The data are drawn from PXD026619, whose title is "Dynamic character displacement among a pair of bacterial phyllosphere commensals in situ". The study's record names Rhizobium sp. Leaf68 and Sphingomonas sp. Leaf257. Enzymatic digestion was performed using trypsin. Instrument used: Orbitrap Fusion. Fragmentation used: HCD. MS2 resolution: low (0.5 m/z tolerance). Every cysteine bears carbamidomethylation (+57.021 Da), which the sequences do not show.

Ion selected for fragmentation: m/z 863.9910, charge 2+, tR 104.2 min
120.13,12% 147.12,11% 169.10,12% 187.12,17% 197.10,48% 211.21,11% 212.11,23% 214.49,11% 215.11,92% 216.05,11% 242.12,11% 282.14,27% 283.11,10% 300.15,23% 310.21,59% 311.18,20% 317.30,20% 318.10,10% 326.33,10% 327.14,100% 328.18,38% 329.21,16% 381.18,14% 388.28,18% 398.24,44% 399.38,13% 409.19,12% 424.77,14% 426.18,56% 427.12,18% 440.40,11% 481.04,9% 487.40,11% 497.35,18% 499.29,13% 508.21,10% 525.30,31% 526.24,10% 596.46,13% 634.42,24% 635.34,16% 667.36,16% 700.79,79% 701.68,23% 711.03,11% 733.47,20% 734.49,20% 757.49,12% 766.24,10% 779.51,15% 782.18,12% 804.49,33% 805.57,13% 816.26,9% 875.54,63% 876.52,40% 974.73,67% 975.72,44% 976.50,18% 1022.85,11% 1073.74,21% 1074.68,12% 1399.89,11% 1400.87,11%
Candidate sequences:
  (+42.01)-ATLPNDVVAAVFVAGLK (very high)
Modified residues: acetylation on the N-terminus | Molecular formula: C80H131N19O23 | Backbone bonds with an ion: 12 of 16 | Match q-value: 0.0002 | Protein: Ferritin-like domain-containing protein (N4G62_11010, A0ABU5LRJ0) | Protein positions: 2-18 | Stretches of unproven order: A1-T2, P4-D6, G15-L16
Interpreted peaks: {"120.13": "imm. F", "147.12": "y(1)", "187.12": "a(2)", "197.10": "b(2)-H2O", "215.11": "b(2)", "242.12": "y(2)-H2O", "300.15": "a(3) or y(3)-NH3", "310.21": "b(3)-H2O", "317.30": "y(3)", "388.28": "y(4)", "487.40": "y(5)", "634.42": "y(6)", "700.79": "y(14)^2+", "733.47": "y(7)", "804.49": "y(8)", "805.57": "y(8) isotope", "875.54": "y(9)", "876.52": "y(9) isotope", "974.73": "y(10)", "975.72": "y(10) isotope", "1073.74": "y(11)", "1074.68": "y(11) isotope", "1399.89": "y(14)", "1400.87": "y(14) isotope"}